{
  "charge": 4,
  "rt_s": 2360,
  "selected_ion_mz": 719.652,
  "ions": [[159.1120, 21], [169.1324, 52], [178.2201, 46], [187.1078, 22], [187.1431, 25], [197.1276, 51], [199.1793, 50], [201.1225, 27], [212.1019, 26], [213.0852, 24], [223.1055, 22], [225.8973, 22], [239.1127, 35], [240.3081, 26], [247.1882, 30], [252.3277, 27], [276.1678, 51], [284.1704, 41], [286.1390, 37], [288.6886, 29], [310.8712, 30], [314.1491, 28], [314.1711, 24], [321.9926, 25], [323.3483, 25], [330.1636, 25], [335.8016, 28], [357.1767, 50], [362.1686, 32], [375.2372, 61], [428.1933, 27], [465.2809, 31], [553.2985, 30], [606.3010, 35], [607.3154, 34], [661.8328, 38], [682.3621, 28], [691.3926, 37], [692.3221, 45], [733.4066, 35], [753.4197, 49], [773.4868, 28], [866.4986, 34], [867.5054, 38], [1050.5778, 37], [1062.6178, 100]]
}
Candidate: FKVFDINIRPPHYSVPVINELLHK (90%)
Mods: none
Monoisotopic mass: 2874.5909 Da
Intensity explained: 26%
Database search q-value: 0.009
Protein: PfkB domain protein (Fjoh_4043, A5FCM4)
Organism: Flavobacterium johnsoniae
Order taken from the database: F1-K2, F4-V15, P16-V17, N19-L22, H23-K24
Identified fragments:
mz,ion
1062.6178,y9+
375.2372,b3+
276.1678,b2+
357.1767,int INE
753.4197,y6+
284.1704,y2+
866.4986,y7+
362.1686,int VFD

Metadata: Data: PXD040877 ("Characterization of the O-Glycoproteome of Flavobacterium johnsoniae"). The sample was obtained from Flavobacterium johnsoniae UW101. Recorded for this sample: strain: UW101; material: soluble fraction; extract: SDS-PAGE gel bands, trypsin digest. Proteins were digested with trypsin. MS instrument: Orbitrap Fusion Lumos.